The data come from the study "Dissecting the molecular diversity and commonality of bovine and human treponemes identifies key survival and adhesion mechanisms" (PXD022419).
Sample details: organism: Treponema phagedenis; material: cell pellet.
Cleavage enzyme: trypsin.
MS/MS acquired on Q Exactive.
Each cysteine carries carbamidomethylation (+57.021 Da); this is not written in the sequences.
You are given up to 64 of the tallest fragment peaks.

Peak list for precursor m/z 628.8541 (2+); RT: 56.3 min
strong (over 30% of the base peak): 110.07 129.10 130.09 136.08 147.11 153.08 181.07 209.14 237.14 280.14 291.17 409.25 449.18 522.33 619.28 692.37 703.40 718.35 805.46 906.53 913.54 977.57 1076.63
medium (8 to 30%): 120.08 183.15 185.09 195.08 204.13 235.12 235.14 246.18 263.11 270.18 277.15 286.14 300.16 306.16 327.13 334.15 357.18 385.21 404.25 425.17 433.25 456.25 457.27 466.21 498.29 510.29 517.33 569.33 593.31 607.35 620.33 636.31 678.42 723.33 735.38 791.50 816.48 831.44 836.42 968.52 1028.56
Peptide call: (+43.01)-HVADLGVLYVK
P(correct): 0.85
Lower-ranked matches: something unlisted, probability 0.15
Monoisotopic mass: 1255.6925 Da
Precursor error: +0.9 ppm
Explained intensity: 51%
Backbone bonds with an ion: 10 of 10
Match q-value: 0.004
Stretches of unproven order: none
Annotation:
110.07 → imm. H
129.10 → y1-H2O
130.09 → y1-NH3
136.08 → imm. Y
147.11 → y1
153.08 → a1
181.07 → b1
246.18 → y2
270.18 → int. LGV
277.15 → int. LY
280.14 → b2
286.14 → int. VAD
300.16 → int. ADL
357.18 → int. ADLG
385.21 → int. DLGV
409.25 → y3
433.25 → int. GVLY
466.21 → b4
522.33 → y4
620.33 → precursor-NH3++
636.31 → b6
678.42 → y6
735.38 → b7
791.50 → y7
906.53 → y8
977.57 → y9
1076.63 → y10